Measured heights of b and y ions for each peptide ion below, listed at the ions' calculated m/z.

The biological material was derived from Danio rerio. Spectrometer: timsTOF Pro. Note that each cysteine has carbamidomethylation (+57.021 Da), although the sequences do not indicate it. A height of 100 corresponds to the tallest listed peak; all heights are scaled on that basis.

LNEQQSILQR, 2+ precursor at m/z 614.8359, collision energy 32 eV
228.134=9 "b2"; 303.178=48 "y2"
357.177=50 "b3"; 416.262=100 "y3"
485.235=49 "b4"; 529.346=35 "y4"
613.294=35 "b5"; 616.378=80 "y5"
700.326=9 "b6"; 744.436=63 "y6"
872.495=32 "y7"; 1001.537=16 "y8"
1115.580=9 "y9"

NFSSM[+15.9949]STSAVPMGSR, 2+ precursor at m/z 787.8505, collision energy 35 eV
262.119=14 "b2"; 319.172=19 "y3"
349.151=11 "b3"; 436.183=6 "b4"
450.213=11 "y4"; 547.266=100 "y5"
583.218=5 "b5"; 646.334=13 "y6"
670.250=6 "b6"; 717.371=17 "y7"
771.298=5 "b7"; 804.403=11 "y8"
905.451=12 "y9"; 929.367=3 "b9"
992.483=3 "y10"; 1028.435=9 "b10"
1139.518=6 "y11"; 1226.550=3 "y12"
1256.529=10 "b12"; 1313.582=3 "y13"

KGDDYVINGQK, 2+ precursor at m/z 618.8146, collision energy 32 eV
301.151=25 "b3"; 332.193=74 "y3"
416.178=88 "b4"; 446.236=16 "y4"
559.320=32 "y5"; 579.241=19 "b5"
658.388=100 "y6"; 678.309=16 "b6"
791.393=40 "b7"; 821.452=18 "y7"
905.436=81 "b8"; 936.479=46 "y8"
962.458=16 "b9"; 1051.505=54 "y9"
1090.516=19 "b10"; 1108.527=63 "y10"

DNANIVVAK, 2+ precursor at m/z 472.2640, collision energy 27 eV
218.150=20 "y2"; 230.077=11 "b2"
301.114=17 "b3"; 317.218=45 "y3"
415.157=9 "b4"; 416.287=100 "y4"
528.241=18 "b5"; 529.371=38 "y5"
627.310=18 "b6"; 643.414=75 "y6"
714.451=44 "y7"; 726.378=4 "b7"
828.494=4 "y8"

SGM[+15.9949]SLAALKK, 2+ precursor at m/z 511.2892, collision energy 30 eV
275.208=49 "y2"; 292.096=100 "b3"
379.128=14 "b4"; 388.292=62 "y3"
459.329=95 "y4"; 492.212=12 "b5"
530.366=40 "y5"; 634.286=90 "b7"
643.450=43 "y6"; 730.482=50 "y7"
747.371=26 "b8"; 875.466=40 "b9"
877.518=12 "y8"; 934.539=11 "y9"

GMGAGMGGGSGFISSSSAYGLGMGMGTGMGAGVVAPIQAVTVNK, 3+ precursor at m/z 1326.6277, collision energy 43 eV
261.156=12 "y2"; 360.224=53 "y3"
461.272=89 "y4"; 505.190=12 "b6"
520.809=70 "y10^2+"; 631.377=38 "y6"
676.254=25 "b9"; 683.906=11 "y14^2+"
759.436=12 "y7"; 763.286=58 "b10"
806.448=63 "y17^2+"; 820.308=26 "b11"
885.483=59 "y19^2+"; 967.376=100 "b12"
969.573=28 "y9"; 979.514=28 "y21^2+"
1040.610=73 "y10"; 1045.034=59 "y22^2+"
1073.545=32 "y23^2+"; 1080.460=30 "b13"
1139.678=27 "y11"; 1158.597=58 "y25^2+"

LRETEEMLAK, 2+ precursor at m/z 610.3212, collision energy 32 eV
218.150=16 "y2"; 331.234=6 "y3"
462.274=14 "y4"; 500.283=29 "b4"
591.317=14 "y5"; 629.325=17 "b5"
720.360=18 "y6"; 758.368=100 "b6"
821.407=7 "y7"; 889.408=49 "b7"
950.450=33 "y8"; 1002.492=28 "b8"
1073.530=20 "b9"

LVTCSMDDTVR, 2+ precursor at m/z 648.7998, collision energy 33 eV
213.160=45 "b2"; 274.187=20 "y2"
314.207=38 "b3"; 375.235=37 "y3"
474.238=8 "b4"; 490.262=43 "y4"
561.270=9 "b5"; 605.289=59 "y5"
692.311=43 "b6"; 736.329=80 "y6"
807.338=17 "b7"; 823.361=100 "y7"
922.365=35 "b8"; 983.392=80 "y8"
1084.440=100 "y9"; 1183.508=32 "y10"

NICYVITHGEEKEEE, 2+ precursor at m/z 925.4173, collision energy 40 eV
228.134=23 "b2"; 388.165=100 "b3"
406.146=43 "y3"; 534.241=21 "y4"
551.228=34 "b4"; 650.297=60 "b5"
663.283=22 "y5"; 763.381=8 "b6"
792.326=18 "y6"; 849.347=28 "y7"
864.428=36 "b7"; 986.406=35 "y8"
1001.487=35 "b8"; 1058.509=32 "b9"
1087.454=42 "y9"; 1187.551=11 "b10"
1200.538=9 "y10"; 1299.606=8 "y11"

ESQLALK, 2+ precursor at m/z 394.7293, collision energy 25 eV
260.197=18 "y2"; 331.234=44 "y3"
345.140=28 "b3"; 444.318=100 "y4"
458.225=8 "b4"; 529.262=18 "b5"
572.377=34 "y5"; 642.346=18 "b6"
659.409=31 "y6"

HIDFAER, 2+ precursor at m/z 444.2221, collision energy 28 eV
251.150=16 "b2"; 304.162=13 "y2"
366.177=12 "b3"; 375.199=19 "y3"
513.246=6 "b4"; 522.267=46 "y4"
584.283=12 "b5"; 637.294=100 "y5"
713.325=12 "b6"; 750.378=29 "y6"

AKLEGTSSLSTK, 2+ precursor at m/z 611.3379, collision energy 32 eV
200.139=34 "b2"; 248.160=8 "y2"
313.223=20 "b3"; 335.193=41 "y3"
442.266=38 "b4"; 448.277=12 "y4"
499.287=10 "b5"; 535.309=17 "y5"
600.335=21 "b6"; 622.341=41 "y6"
687.367=16 "b7"; 723.388=18 "y7"
774.399=17 "b8"; 780.410=100 "y8"
887.483=15 "b9"; 909.452=41 "y9"
974.515=23 "b10"; 1022.536=80 "y10"
1075.563=6 "b11"; 1150.631=14 "y11"